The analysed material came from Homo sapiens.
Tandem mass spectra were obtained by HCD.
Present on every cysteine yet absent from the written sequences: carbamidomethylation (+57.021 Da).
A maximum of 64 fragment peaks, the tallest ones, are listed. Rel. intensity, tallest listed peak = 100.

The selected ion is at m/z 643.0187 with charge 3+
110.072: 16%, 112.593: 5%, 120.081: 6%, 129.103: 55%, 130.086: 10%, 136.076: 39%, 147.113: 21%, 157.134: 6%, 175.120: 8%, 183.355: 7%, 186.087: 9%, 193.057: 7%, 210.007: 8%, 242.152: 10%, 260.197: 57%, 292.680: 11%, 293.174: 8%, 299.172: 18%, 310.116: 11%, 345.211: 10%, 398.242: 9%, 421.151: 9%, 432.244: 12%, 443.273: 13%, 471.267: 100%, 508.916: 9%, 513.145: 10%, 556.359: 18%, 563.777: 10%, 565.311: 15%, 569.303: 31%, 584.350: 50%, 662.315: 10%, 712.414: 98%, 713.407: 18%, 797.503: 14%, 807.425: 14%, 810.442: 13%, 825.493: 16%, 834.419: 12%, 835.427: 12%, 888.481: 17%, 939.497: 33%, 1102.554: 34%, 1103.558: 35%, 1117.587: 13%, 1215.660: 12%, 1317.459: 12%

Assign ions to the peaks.
immonium H (110.072) | y1-18 (129.103) | y1-17 (130.086) | immonium Y (136.076) | y1 (147.113) | internal-IQ (242.152) | y2 (260.197) | b6^2 (292.680) | internal-HGD (310.116) | internal-GVIQ (398.242) | y4 (432.244) | a5 (443.273) | b5 (471.267) | a6 (556.359) | y5 (569.303) | b6 (584.350) | b7 (712.414) | a8 (797.503) | y7 (810.442) | b8 (825.493) | b15^2 (834.419) | y8 (939.497) | y9 (1102.554) | y9 M+1 (1103.558) | b10 (1117.587)

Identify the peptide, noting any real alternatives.
1) RGTGVIQLYEIQHGDLK: 99%

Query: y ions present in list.
y1, y2, y4, y5, y7, y8 and y9.